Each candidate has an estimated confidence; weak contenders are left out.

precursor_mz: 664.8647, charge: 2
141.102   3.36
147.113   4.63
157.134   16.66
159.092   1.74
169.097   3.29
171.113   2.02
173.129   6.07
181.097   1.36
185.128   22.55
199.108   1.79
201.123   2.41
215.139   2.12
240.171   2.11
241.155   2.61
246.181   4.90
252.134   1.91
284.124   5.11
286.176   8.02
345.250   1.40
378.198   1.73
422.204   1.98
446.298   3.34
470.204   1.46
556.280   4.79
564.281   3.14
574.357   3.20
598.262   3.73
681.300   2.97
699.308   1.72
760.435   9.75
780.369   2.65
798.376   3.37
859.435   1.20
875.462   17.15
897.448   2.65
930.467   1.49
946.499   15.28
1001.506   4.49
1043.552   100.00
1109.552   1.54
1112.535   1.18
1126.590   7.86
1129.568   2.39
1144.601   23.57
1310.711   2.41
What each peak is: y1 (147.11), y2 (246.18), y3 (345.25), y4 (446.30), y5 (574.36), y6 (760.44), y7 (875.46), y8 (946.50), y9 (1043.55), y10 (1144.60), b2 (185.13), b3 (286.18), y10-H2O (1126.59), a2 (157.13), int(PA-CO) (141.10), int(PA) (169.10), int(TP-CO) (171.11), int(TV-CO) (173.13), int(TP-H2O) (181.10), int(TP) (199.11), int(TV) (201.12), int(LT) (215.14), int(PAD) (284.12), int(PADW) (470.20), int(PADWQ) (598.26), int(PADWQT) (699.31), immonium W (159.09)
Likeliest peptide: ALTPADWQTVVK
Estimated probability: 0.99
Modifications: none

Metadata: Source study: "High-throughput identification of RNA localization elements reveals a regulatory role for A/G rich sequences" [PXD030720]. The sample comes from Mus musculus. Enzyme: trypsin. MS/MS acquired on Q Exactive HF. The software merged each recognised isotope cluster into one peak at charge 1.